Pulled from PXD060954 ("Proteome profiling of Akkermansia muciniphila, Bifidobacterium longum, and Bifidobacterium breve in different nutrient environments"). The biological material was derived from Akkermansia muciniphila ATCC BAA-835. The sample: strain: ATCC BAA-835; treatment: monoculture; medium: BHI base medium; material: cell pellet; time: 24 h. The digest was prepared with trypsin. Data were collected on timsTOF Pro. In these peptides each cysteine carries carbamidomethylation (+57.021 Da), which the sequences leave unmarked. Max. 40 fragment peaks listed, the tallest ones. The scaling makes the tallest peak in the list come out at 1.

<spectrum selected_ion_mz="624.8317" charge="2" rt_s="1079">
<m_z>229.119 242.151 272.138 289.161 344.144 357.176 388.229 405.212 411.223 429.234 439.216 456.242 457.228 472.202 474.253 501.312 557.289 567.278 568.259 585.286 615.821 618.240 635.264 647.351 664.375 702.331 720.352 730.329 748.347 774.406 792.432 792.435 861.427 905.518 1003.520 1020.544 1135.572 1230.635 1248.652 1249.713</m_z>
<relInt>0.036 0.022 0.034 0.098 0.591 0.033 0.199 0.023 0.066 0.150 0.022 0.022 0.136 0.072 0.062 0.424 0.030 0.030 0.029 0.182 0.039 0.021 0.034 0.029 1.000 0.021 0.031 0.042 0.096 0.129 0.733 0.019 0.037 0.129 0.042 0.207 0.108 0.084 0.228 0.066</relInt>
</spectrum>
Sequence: LDDLQYLVNR
Assignment confidence: very strong, 99%
Elemental formula: C55H89N15O18; Monoisotopic mass: 1247.6510 Da; Matched intensity: 76%; Bond coverage: 8 of 9; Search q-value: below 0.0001; Precursor neutral mass: 1247.649 Da; Stretches of unproven order: N9-R10
Peak identities: b2 (229.119), LQ internal (242.151), y2-NH3 (272.138), y2 (289.161), b3 (344.144), DLQ internal (357.176), y3 (388.229), LQY internal (405.212), a4 (429.234), b4-H2O (439.216), b4 (457.228), DDLQ internal (472.202), y4 (501.312), a5 (557.289), b5-H2O (567.278), b5-NH3 (568.259), b5 (585.286), prec-H2O^2 (615.821), y5-NH3 (647.351), y5 (664.375), a6 (720.352), b6 (748.347), y6 (792.435), b7 (861.427), y7 (905.518), y8-NH3 (1003.520), y8 (1020.544), y9 (1135.572), prec (1248.652)